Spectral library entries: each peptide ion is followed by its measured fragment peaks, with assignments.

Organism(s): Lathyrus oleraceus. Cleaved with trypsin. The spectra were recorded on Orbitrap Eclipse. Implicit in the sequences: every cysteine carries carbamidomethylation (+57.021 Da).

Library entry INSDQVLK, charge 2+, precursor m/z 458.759
'84.0442': 5.9 (Imm-Q-NH3)
'84.0754': 1.2
'84.0804': 14.8 (Imm-K-NH3)
'86.0960': 100.0 (Imm-L/I)
'87.0549': 2.5 (Imm-N)
'88.0390': 2.6 (Imm-D)
'101.0706': 5.3 (Imm-Q)
'102.0545': 3.1
'115.0865': 1.5
'120.0805': 5.2
'124.0756': 1.4
'129.0655': 1.8
'129.1018': 17.3 (y1-H2O+)
'130.0857': 9.0 (y1-NH3+)
'136.0754': 3.1
'141.1020': 3.0
'143.1180': 1.7
'147.1126': 16.5 (y1+)
'155.1180': 1.5
'157.0608': 1.6
'157.0966': 2.3
'159.0762': 4.9
'173.1283': 1.4
'175.1187': 4.0
'183.1127': 13.0
'185.1647': 7.0 (internal VL-CO)
'187.0714': 1.7
'187.1442': 1.5
'197.1285': 2.0
'200.1391': 4.4 (a2+)
'201.1234': 1.5
'202.0822': 3.6 (internal NS)
'203.0649': 1.2 (internal SD)
'211.1076': 8.0 (b2-NH3+)
'213.1591': 1.8 (internal VL)
'215.1398': 1.3
'227.1031': 1.2
'228.1344': 9.7 (b2+)
'232.1405': 2.2
'242.1863': 2.7 (y2-H2O+)
'244.0933': 3.6 (internal DQ)
'244.1648': 1.3 (y4++)
'260.1968': 14.3 (y2+)
'274.1879': 1.1
'300.0818': 1.7
'315.1666': 1.3 (b3+)
'316.1239': 1.2
'317.1095': 1.9 (internal NSD)
'331.1250': 10.4 (internal SDQ)
'334.1361': 1.3
'341.2194': 1.4 (internal QVL)
'343.1622': 2.7 (internal DQV)
'359.2658': 6.2 (y3+)
'373.2098': 6.3
'393.2166': 1.2
'402.1996': 2.6 (a4+)
'403.2284': 1.1
'412.1814': 1.5 (b4-H2O+)
'413.1705': 1.6 (b4-NH3+)
'415.1905': 2.2
'427.1577': 1.5
'428.1410': 6.3
'430.1939': 11.0 (b4+)
'445.1693': 9.0 (internal NSDQ)
'450.2411': 1.3 (parent-NH3++)
'469.3158': 2.0 (y4-H2O+)
'470.2985': 4.4 (y4-NH3+)
'487.3259': 8.7 (y4+)
'492.1738': 1.3
'499.2117': 1.6
'503.3184': 1.9
'509.1999': 1.1
'511.2356': 1.2
'516.2410': 3.1
'526.2290': 1.8
'527.2101': 5.6
'543.2784': 2.5
'544.2371': 9.1
'546.2883': 1.8
'595.2724': 1.1
'601.3225': 1.1
'602.3521': 5.7 (y5+)
'612.2972': 2.1
'640.2962': 2.3 (b6-NH3+)
'657.3232': 3.4 (b6+)
'674.3408': 1.2
'675.3043': 1.2
'689.3832': 36.0 (y6+)
'690.3644': 1.1
'699.3714': 2.5
'703.3634': 2.4
'704.3657': 5.8
'730.3557': 2.9
'731.3221': 1.3
'732.3190': 3.9
'768.3943': 1.6
'769.3719': 1.4
'785.4139': 4.3 (y7-H2O+)
'786.4001': 19.4 (y7-NH3+)
'803.4260': 45.8 (y7+)
Est. probability: 99%

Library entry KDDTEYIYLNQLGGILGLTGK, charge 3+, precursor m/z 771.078
'120.0804': 3.1
'129.1016': 5.9 (y1-H2O+)
'130.0857': 1.7 (y1-NH3+)
'132.0761': 2.5
'136.0751': 34.8 (Imm-Y)
'147.1123': 2.2 (y1+)
'171.0912': 2.8
'186.1234': 1.8 (y2-H2O+)
'197.1281': 1.8
'204.1339': 7.6 (y2+)
'209.0554': 1.7
'226.0819': 4.2
'228.1341': 8.1 (internal LN)
'242.1498': 1.8 (internal QL)
'243.1086': 9.6 (internal NQ)
'244.1295': 1.7 (b2+)
'249.1593': 10.7 (internal YI-CO)
'270.1223': 1.9
'277.1546': 7.1 (internal YI)
'305.1818': 19.2 (y3+)
'311.1708': 2.4
'313.2234': 2.2
'339.1664': 4.6
'341.2185': 3.0 (internal LGGI)
'356.1925': 6.0 (internal LNQ)
'359.1557': 2.5 (b3+)
'370.2448': 2.3
'389.1853': 2.5
'391.1974': 4.5 (internal YLN)
'398.2400': 4.5
'408.2253': 2.4
'417.1606': 6.1
'418.2658': 5.9 (y4+)
'424.2559': 2.9
'440.2260': 2.3
'442.2733': 2.1
'452.2503': 2.2
'460.2114': 2.2
'475.2873': 25.4 (y5+)
'481.2781': 1.8
'483.3288': 4.8
'499.2865': 1.7
'502.2349': 3.6
'511.3238': 3.8
'514.7327': 3.8 (b8++)
'519.2559': 4.8 (internal YLNQ)
'519.8188': 3.2 (y11-H2O++)
'522.2653': 1.7
'530.2419': 1.9
'568.3269': 3.1
'571.2477': 2.7
'584.3766': 2.2
'587.2643': 5.9
'588.3713': 22.9 (y6+)
'589.2476': 6.7 (b5+)
'612.3688': 2.6
'624.2169': 2.7
'628.2983': 2.1 (b10++)
'630.3067': 2.8
'632.3411': 2.5
'658.3026': 10.5
'683.8120': 2.4 (b11-NH3++)
'692.3245': 11.6 (b11++)
'701.4545': 4.7 (y7+)
'724.3177': 1.9 (a6+)
'734.2993': 3.0 (b6-H2O+)
'740.3524': 2.5 (b12-NH3++)
'743.3803': 2.1
'748.8669': 2.5 (b12++)
'749.3641': 2.6 (b12++ isotope)
'752.3096': 22.4 (b6+)
'758.4762': 15.6 (y8+)
'797.4881': 3.0 (y9-H2O+)
'815.4971': 100.0 (y9+)
'820.3763': 2.1
'837.3987': 6.3 (a7+)
'847.3826': 6.1 (b7-H2O+)
'865.3922': 58.1 (b7+)
'884.9979': 1.9
'915.3721': 2.7
'917.0005': 2.4
'928.5806': 32.8 (y10+)
'933.4581': 2.8
'978.4760': 2.0
'1000.4612': 3.6 (a8+)
'1010.4473': 4.2 (b8-H2O+)
'1028.4557': 44.0 (b8+)
'1039.6128': 5.7 (y11-NH3+)
'1056.6371': 5.5 (y11+)
'1096.5209': 2.0
'1107.4951': 1.9
'1113.5400': 2.1 (a9+)
'1123.5275': 1.8 (b9-H2O+)
'1135.6351': 1.7
'1141.5382': 20.2 (b9+)
'1153.6522': 2.5 (y12-NH3+)
'1170.6794': 9.6 (y12+)
'1255.5795': 7.1 (b10+)
'1366.6127': 3.5 (b11-NH3+)
'1383.6357': 7.8 (b11+)
Est. probability: 99%

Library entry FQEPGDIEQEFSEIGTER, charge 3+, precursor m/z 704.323
'120.0805': 86.7 (Imm-F)
'129.0655': 6.6
'129.1017': 20.1
'130.0865': 6.5
'136.0754': 20.0
'147.1128': 8.3
'165.1016': 13.6
'173.1282': 6.1
'175.1188': 28.0 (y1+)
'181.5213': 10.7
'187.1441': 9.1
'199.0708': 5.2 (internal SE-H2O)
'201.1232': 7.3
'213.1228': 5.8
'215.1393': 7.6
'217.0811': 6.2 (internal SE)
'231.1115': 5.4
'235.1077': 5.6 (internal FS)
'240.0981': 22.1 (internal QE-H2O)
'240.1347': 24.4
'241.0806': 6.2
'242.1143': 7.4
'258.1083': 18.4 (internal QE)
'258.1450': 24.0
'259.1078': 12.3 (b2-NH3+)
'270.1085': 29.4 (internal PGD)
'276.1346': 35.8 (b2+)
'287.1367': 5.0 (y2-NH3+)
'304.1629': 7.2 (y2+)
'331.1300': 11.0
'353.2196': 7.2
'355.1985': 15.5
'360.1572': 6.0
'381.1419': 12.2
'383.1920': 11.9 (internal PGDI)
'385.2543': 6.0
'388.1494': 5.2 (b3-NH3+)
'399.1537': 7.6 (internal EPGD)
'405.1779': 32.4 (b3+)
'444.2190': 9.1 (y4-H2O+)
'445.2159': 12.8
'462.2315': 84.0 (y4+)
'466.2307': 8.1
'494.2283': 10.7
'512.2363': 19.4 (internal PGDIE)
'519.2534': 13.7
'575.3161': 57.2 (y5+)
'589.2811': 11.4 (y10-H2O++)
'621.6401': 6.3
'640.2944': 10.1 (internal PGDIEQ)
'656.2666': 6.2 (b6-H2O+)
'659.3086': 5.7
'674.2808': 28.0 (b6+)
'686.3584': 7.2
'695.3705': 4.9
'751.3555': 5.8
'752.3197': 5.3
'769.3401': 24.9
'773.3728': 8.4
'782.3889': 5.2
'787.3646': 31.0 (b7+)
'791.3921': 100.0 (y7+)
'844.4604': 5.7
'845.3881': 6.8 (y15-NH3++)
'853.8936': 6.1 (y15++)
'854.4047': 8.1
'880.4326': 9.6
'881.4449': 10.5
'888.4072': 6.3 (a8+)
'898.3950': 8.6 (b8-H2O+)
'899.3848': 5.7 (b8-NH3+)
'903.4777': 9.0
'906.4644': 9.0
'916.4083': 19.8 (b8+)
'920.4455': 6.8 (y8-H2O+)
'933.4260': 6.6
'938.4595': 89.4 (y8+)
'940.4482': 6.5
'953.4869': 9.7
'954.4955': 14.4
'973.5005': 20.6
'1007.5104': 11.4
'1016.5555': 6.4
'1017.5618': 9.5
'1037.4982': 42.5
'1044.4731': 14.2 (b9+)
'1045.4569': 9.1
'1049.4967': 9.0 (y9-H2O+)
'1052.5535': 6.9
'1053.5569': 14.0
'1056.6295': 5.1
'1067.5040': 37.8 (y9+)
'1140.5735': 4.9
'1156.4865': 7.1 (b10-NH3+)
'1173.5167': 16.1 (b10+)
'1174.5046': 10.7
'1177.5430': 5.3 (y10-H2O+)
'1178.5343': 10.0 (y10-NH3+)
'1179.5553': 5.2
'1195.5590': 17.8 (y10+)
Est. probability: 99%